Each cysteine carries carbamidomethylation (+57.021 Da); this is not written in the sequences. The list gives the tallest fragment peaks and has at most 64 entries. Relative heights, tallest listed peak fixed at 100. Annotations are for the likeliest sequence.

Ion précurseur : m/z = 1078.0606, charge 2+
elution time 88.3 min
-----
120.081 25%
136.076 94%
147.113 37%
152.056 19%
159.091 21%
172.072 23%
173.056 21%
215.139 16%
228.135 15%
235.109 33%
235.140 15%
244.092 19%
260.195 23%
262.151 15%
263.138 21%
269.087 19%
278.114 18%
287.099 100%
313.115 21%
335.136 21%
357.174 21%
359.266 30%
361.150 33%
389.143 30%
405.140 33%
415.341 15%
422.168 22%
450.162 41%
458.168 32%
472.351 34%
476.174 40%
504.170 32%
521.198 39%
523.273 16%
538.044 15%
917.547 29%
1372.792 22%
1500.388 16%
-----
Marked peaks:
- y(1), 147.11
- y(2), 260.20
- y(3), 359.27
- y(4), 472.35
- y(8), 917.55
- y(12), 1372.79
- b(2), 173.06
- b(3), 287.10
- b(4), 450.16
- b(5), 521.20
- b(3)-H2O, 269.09
- b(5)-NH3, 504.17
- a(4), 422.17
- int. GN, 172.07
- int. TL, 215.14
- int. YA, 235.11
- int. NE, 244.09
- int. YV, 263.14
- int. NY, 278.11
- int. GNY, 335.14
- int. NEI, 357.17
- immonium Y, 136.08
Ranked matches:
  DGNYAYVVNEIACTLLVLK | 99%
PTMs: only the fixed ones | Formula: C97H155N23O30S | Theoretical neutral mass: 2154.1031 Da | Cleavages seen: 10 of 18 | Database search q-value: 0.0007 | From protein: 3-carboxymuconate cyclase (PROFUN_14606, A0A2P6MZC6) | Residues: 216-234 | Observed mass: 2154.107 Da

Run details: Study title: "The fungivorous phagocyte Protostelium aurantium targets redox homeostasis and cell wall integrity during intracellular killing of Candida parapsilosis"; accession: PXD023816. Species in the dataset: Lodderomyces parapsilosis and Planoprotostelium fungivorum. The peptides come from proteins digested with trypsin. Data were collected on Q Exactive HF.